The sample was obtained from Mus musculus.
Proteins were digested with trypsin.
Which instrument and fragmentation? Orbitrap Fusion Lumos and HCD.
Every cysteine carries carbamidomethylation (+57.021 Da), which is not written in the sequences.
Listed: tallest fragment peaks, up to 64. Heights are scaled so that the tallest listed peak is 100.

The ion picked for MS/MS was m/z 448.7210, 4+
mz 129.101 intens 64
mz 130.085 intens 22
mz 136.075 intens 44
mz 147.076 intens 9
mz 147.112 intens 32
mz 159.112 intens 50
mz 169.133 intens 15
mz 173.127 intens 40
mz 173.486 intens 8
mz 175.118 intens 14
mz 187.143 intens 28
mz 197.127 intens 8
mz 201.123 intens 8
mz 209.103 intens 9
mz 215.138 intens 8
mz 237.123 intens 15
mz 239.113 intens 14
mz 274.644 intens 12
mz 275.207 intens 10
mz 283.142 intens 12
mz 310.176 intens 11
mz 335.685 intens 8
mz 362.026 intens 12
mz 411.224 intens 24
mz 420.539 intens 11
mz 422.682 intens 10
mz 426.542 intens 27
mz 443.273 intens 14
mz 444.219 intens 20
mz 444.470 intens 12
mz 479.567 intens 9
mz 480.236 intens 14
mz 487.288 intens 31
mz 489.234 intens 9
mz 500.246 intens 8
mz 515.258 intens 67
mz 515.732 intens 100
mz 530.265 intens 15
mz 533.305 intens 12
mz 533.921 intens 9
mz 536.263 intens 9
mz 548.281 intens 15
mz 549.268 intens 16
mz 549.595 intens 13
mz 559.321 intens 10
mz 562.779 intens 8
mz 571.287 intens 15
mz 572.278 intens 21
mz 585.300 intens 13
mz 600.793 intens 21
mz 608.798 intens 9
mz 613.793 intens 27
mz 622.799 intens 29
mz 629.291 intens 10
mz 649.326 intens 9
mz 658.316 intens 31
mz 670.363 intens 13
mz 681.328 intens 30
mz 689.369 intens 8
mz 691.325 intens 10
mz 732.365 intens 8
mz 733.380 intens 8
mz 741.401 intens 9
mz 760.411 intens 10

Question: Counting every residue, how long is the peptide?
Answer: Peptide length = 15 residues.

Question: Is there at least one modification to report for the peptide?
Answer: No, nothing to report.

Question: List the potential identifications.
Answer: SVGRDDREDITHTYK, probability 0.99

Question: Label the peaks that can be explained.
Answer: 147.112 = y1; 310.176 = y2; 411.224 = y3; 548.281 = y4; 274.644 = y4(2+); 649.326 = y5; 426.542 = y10(3+); 515.258 = b5; 515.732 = b9(2+); 572.278 = b10(2+); 622.799 = b11(2+); 691.325 = b12(2+); 129.101 = y1-18; 130.085 = y1-17; 147.076 = y2-17(2+); 530.265 = y4-18; 613.793 = b11-18(2+); 159.112 = a2; 444.219 = precursor-18(4+); 444.470 = precursor-17(4+); 187.143 = int. IT-28; 197.127 = int. IT-18; 215.138 = int. IT; 239.113 = int. TH; 136.075 = Imm-Y

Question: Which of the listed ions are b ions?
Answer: b5, b9, b10, b11 and b12.

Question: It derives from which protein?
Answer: Protein-glutamine gamma-glutamyltransferase 2 (Tgm2, P21981), residues 430 to 444.

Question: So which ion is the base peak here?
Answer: mz=515.732; ion=b9(2+); description=the first 9 residues (SVGRDDRED), charge 2+

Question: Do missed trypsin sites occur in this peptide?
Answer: 2, on the C-terminal side of R4 and R7.